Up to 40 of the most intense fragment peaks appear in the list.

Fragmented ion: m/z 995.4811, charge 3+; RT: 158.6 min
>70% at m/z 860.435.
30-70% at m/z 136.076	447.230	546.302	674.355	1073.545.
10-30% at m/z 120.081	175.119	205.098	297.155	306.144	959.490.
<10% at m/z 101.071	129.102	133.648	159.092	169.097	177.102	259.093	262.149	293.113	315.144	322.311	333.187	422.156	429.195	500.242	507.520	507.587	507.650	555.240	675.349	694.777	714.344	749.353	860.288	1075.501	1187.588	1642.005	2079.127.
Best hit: GFTPAQFQAALDEYEELNVWQVNASR selected as M+1
Confidence: 90%
PTMs: none
Chemical formula: C134H195N35O43
Calculated monoisotopic mass: 2982.4148 Da
Explained intensity: 84%
Backbone bonds with an ion: 12 of 25
Source protein: DNA replication licensing factor MCM7 (MCM7, P33993)
Protein's organism: Homo sapiens
Neutral mass: 2983.421 Da (M+1 peak)
Assigned peaks:
- 101.07: immonium Q
- 120.08: immonium F
- 136.08: immonium Y
- 159.09: immonium W
- 169.10: int PA
- 175.12: y1+
- 177.10: a2+
- 205.10: b2+
- 259.09: int EE
- 262.15: y2+
- 293.11: int EY
- 297.16: int PAQ
- 306.14: b3+
- 315.14: int WQ
- 333.19: y3+
- 422.16: int EYE
- 429.20: int ALDE
- 447.23: y4+
- 546.30: y5+
- 674.36: y6+
- 714.34: y12-NH3++
- 749.35: b7+
- 860.44: y7+
- 959.49: y8+
- 1073.55: y9+

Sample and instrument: Sample from Homo sapiens. Recorded for this sample: strain: primary erythroid progenitor (CFU-E) cells; material: whole cell lysate; clinical group: healthy donor; treatment: unstimulated, growth factor deprived; method: label-free LC-MS/MS, Q Exactive. Peptides were generated by digestion with trypsin. Which fragmentation method? HCD.